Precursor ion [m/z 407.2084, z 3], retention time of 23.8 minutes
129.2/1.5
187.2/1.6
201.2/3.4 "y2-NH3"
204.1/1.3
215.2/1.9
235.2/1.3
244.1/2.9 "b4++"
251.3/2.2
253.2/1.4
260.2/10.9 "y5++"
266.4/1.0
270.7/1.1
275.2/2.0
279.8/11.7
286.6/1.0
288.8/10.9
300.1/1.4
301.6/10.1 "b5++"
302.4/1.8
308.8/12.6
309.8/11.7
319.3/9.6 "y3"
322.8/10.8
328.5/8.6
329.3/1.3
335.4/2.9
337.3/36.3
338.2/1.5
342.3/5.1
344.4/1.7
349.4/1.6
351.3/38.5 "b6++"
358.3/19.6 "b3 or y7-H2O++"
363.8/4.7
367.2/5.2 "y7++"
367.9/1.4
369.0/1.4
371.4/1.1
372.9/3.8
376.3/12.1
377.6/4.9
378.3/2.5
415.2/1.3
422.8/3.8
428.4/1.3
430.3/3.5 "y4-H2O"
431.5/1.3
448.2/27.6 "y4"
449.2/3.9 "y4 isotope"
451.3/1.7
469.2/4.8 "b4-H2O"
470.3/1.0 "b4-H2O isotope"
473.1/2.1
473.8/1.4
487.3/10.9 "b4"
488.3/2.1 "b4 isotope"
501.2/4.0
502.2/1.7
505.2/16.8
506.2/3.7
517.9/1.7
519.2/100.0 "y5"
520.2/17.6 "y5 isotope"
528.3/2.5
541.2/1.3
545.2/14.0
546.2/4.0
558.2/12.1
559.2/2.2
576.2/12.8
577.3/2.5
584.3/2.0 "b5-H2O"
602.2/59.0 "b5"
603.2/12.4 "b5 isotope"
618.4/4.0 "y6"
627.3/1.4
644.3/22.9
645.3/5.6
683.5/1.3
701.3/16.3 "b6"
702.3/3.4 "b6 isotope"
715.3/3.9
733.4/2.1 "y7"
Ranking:
- K(+57.02)TAEDVAETAK [35%]
- (+57.02)-KTAEDVAETAK [30%]

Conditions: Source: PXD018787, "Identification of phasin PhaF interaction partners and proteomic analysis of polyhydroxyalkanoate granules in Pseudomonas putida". Sampled organism(s): Pseudomonas putida KT2440. Conditions of this sample: strain: KT2440; material: soluble cell lysate, Ni-Sepharose eluate; treatment: His6-PhaF bait pull-down; medium: M63 nitrogen-limited minimal medium with 15 mM sodium octanoate; time: 24 hours; extract: Ni-Sepharose affinity elution. Digestion was done with trypsin. The fragmentation method was CID, and the measurements were made on LTQ Orbitrap Velos. The fragment scans are low resolution (about ±0.5 m/z).